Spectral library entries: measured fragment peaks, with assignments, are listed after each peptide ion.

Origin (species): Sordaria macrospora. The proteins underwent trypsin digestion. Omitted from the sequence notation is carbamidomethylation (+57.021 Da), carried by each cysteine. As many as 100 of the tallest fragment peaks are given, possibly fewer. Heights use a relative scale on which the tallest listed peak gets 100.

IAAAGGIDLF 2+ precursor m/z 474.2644
66.247 2
69.147 2
70.066 4
72.081 3
83.051 2
86.097 100 imm(L/I)
88.040 3 imm(D)
89.060 4
95.588 2
113.455 2
120.081 58 imm(F)
126.451 2
126.475 5
126.493 3
147.113 2
157.134 9 a2
166.086 66 y1
185.128 12 b2
198.599 7
201.123 11 int. ID-CO
228.135 3 int. GGI
229.118 6 int. ID
256.165 17 b3
271.179 4
279.168 6 y2
308.051 3
327.203 6 b4
342.210 3
343.162 4 int. GGID
413.248 11 a6
414.198 6
441.246 8 b6
485.236 4
556.266 4
669.354 12 b8
Confidence: 0.99

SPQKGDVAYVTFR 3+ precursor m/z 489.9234
101.069 6
115.086 1
119.049 3
120.081 5 imm(F)
126.452 1
136.075 81 imm(Y)
157.097 12 a2
158.091 3 y1-NH3
175.118 22 y1
185.092 7 b2
187.108 1
190.098 2
196.645 2
201.123 2 int. VT
207.113 9
221.129 5 b4^2
226.117 6 int. PQ
235.111 4
235.144 16
239.149 1
240.134 4
249.123 5 int. TF
257.195 4
261.655 3 y4^2
272.124 2 int. GDV
295.139 3 b3-H2O
299.173 6
301.150 2 int. KGD
301.793 1
305.160 10 y2-NH3
307.149 5 b6^2
313.150 3 b3
320.156 1
322.186 13 y2
326.176 2
330.176 3
334.175 5 int. VAY
334.688 8
354.212 4 int. PQK
355.695 2
356.684 3 b7^2
369.691 2
372.184 2
378.205 13
383.195 1 b8-H2O^2
388.194 2
392.201 1 b8^2
401.705 1
405.223 2 y3-H2O
406.209 8 y3-NH3
412.182 2
423.234 98 y3
441.244 3 b4
443.260 2
471.254 4
478.278 3
480.254 1 b5-H2O
483.232 2
498.263 1 b5
500.283 3
504.293 5 y4-H2O
505.273 2 y4-NH3
511.253 1 int. YVTF
512.276 1
522.303 100 y4
525.269 8
526.259 3 int. PQKGD
553.304 1
554.291 3
581.310 1
582.282 3
595.284 5 b6-H2O
597.312 2
599.310 3
613.292 21 b6
625.326 4 int. PQKGDV
634.314 1
639.306 1
641.336 1
666.328 1
667.348 5 y5-H2O
668.342 4 y5-NH3
684.332 11
684.367 23 a7
685.365 100 y5
694.348 4 b7-H2O
696.363 4
712.360 26 b7
755.398 3 a8
756.405 28 y6
765.387 7 b8-H2O
783.399 41 b8
830.420 1
847.387 1
855.468 4 y7
859.424 1
875.423 1
946.461 13 b9
1027.509 3 y9
1265.654 3 y11-H2O
Confidence: 0.99

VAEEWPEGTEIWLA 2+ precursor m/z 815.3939
120.079 4
126.438 2
126.456 2
130.065 17
132.081 8
136.075 2
143.118 3 a2
159.092 100 imm(W)
170.059 3
171.112 10 b2
173.092 1 int. AE-CO
187.086 7
199.108 1 int. PE-CO
201.087 7 int. AE
203.138 27 y2
227.102 5 int. PE
231.097 1 int. TE
239.094 5
241.081 1 int. EE-H2O
255.149 2
258.160 2
259.093 5 int. EE
270.107 1
272.175 19 int. IW-CO
283.142 3
284.124 4 int. PEG
285.009 4
286.155 1
299.062 7
300.173 19 int. IW
301.843 1
312.171 2
316.128 5 int. EW
330.129 11 int. AEE
355.070 13
359.028 4
367.161 6
372.191 4
381.144 1
383.191 1
385.173 5 int. PEGT
389.219 4 y3
397.185 2
401.203 3 a4
411.190 1 b4-H2O
413.183 2 int. EWP
427.162 2 int. EEW-H2O
429.198 12 b4
445.172 4 int. EEW
456.201 1
468.218 3
478.191 5
486.225 5
488.213 1
496.203 10
514.212 25 int. PEGTE
516.208 10 int. AEEW
526.238 2
555.737 2
555.940 1
569.269 2
570.255 5
587.280 12 a5
597.258 2 b5-H2O
599.304 10
609.289 8
615.275 20 b5
627.299 29 int. PEGTEI
660.312 1
682.268 1
684.317 2
700.294 2
712.328 1 b6
769.386 10
779.411 1
785.380 10
795.365 9
797.388 4
813.379 19 a7
841.367 3 b7
898.433 3
908.448 3
926.468 10
971.459 1
981.421 6 b9-H2O
999.454 10 b9
1015.497 8 y9
1053.459 2
1055.485 3
1071.449 2
1110.478 15 b10-H2O
1112.537 2
1128.482 26 b10
1197.558 2
1213.569 3 a11
1223.574 9 b11-H2O
1241.569 26 b11
1383.643 2
1427.635 4 b12
1613.785 2
Confidence: 0.99

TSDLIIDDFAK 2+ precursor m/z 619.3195
86.095 31 imm(L/I)
98.060 2
116.071 9
120.081 14 imm(F)
126.462 2
126.471 1
126.485 1
129.102 6 y1-H2O
130.086 2 y1-NH3
143.081 11
145.061 2
147.113 10 y1
161.092 36 a2
171.076 13 b2-H2O
189.087 25 b2
199.181 7 int. LI-CO
200.139 2 y2-H2O
201.123 12 y2-NH3
215.139 4
218.150 13 y2
227.175 5 int. LI
229.118 12 int. DL
233.164 10
242.076 2
261.159 7
270.144 1
286.103 42 b3-H2O
304.113 82 b3
316.149 9 int. SDL
327.167 1
334.137 2 int. DFA
342.203 9 int. DLI
344.145 10 int. IDD
355.161 1
365.218 17 y3
372.175 2
378.080 1
378.128 9 int. DDF
383.231 1
389.203 21 a4
399.189 7 b4-H2O
417.198 27 b4
429.233 3 int. SDLI
447.222 1
449.165 10 int. DDFA
455.284 1 int. DLII
457.230 5 int. IIDD
463.216 3 y4-NH3
480.244 24 y4
484.277 3
485.258 2
491.213 8 int. IDDF
502.286 3 a5
512.270 2 b5-H2O
530.282 3 b5
534.256 2
562.248 7
576.300 2
595.272 36 y5
604.291 4
708.355 100 y6
821.440 76 y7
821.607 1
864.412 6
934.525 22 y8
977.480 4
1049.553 32 y9
1136.579 7 y10
Confidence: 0.99

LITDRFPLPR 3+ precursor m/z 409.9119
86.092 9
112.087 1 imm(R-NH3)
115.087 1
120.081 4 imm(F)
129.102 2
140.082 1
147.113 1
175.119 4 y1
199.181 27 a2
212.139 1
227.175 3 b2
255.145 7 y2-NH3
272.171 4 y2
336.198 2
356.158 2
373.181 3 int. TDR
388.257 1
450.753 2 y7^2
479.267 7
482.308 11 y4
506.272 1
520.252 2 int. TDRF
535.808 1
557.822 24 y9^2
574.337 1
629.378 7 y5
671.392 1
702.391 2
730.390 7
768.450 2 y6-NH3
785.478 19 y6
843.463 2
883.480 2 y7-NH3
983.534 3 y8-H2O
1001.552 100 y8
1096.626 8 y9-H2O
Confidence: 0.99